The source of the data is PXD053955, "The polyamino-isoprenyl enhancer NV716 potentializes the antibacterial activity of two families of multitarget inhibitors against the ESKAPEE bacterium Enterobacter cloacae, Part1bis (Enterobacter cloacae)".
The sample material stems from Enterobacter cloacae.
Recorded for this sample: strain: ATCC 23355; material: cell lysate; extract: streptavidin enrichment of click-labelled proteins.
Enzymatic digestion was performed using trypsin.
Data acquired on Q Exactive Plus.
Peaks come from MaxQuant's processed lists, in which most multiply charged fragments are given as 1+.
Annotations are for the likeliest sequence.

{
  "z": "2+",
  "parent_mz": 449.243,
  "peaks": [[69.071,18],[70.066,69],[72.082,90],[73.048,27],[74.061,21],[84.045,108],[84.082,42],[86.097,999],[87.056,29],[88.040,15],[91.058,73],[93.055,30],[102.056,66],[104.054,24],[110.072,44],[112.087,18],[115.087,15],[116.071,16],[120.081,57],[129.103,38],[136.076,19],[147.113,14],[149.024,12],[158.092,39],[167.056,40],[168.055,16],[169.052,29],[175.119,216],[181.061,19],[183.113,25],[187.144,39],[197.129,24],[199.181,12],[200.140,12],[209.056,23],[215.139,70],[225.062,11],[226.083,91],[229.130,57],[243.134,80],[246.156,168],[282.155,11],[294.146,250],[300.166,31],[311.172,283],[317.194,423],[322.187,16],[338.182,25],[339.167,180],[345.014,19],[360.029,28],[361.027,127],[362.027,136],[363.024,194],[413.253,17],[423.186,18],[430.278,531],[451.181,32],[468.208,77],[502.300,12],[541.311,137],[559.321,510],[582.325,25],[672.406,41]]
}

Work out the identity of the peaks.
84.045 = a1; 86.097 = L/I immonium; 87.056 = N immonium; 102.056 = E immonium; 112.087 = R-NH3 immonium; 158.092 = y1-NH3; 175.119 = y1; 209.056 = b2-NH3; 215.139 = IE-CO internal; 226.083 = b2; 229.130 = y2-NH3; 243.134 = IE internal; 246.156 = y2; 300.166 = y3-NH3; 311.172 = a3; 317.194 = y3; 339.167 = b3; 413.253 = y4-NH3; 430.278 = y4; 451.181 = b4-NH3; 468.208 = b4; 541.311 = y5-H2O; 559.321 = y5; 672.406 = y6

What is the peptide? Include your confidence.
- (-17.03)-QNIELAAR, probability 99%

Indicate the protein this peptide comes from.
Carbamate kinase (arcC, A0AB37VJH9), residues 30 to 37.

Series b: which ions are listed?
b2, b3 and b4.

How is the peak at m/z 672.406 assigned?
Assignment for m/z 672.406: y6, i.e. the last 6 residues (IELAAR), charge 1+.

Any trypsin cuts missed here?
No, none.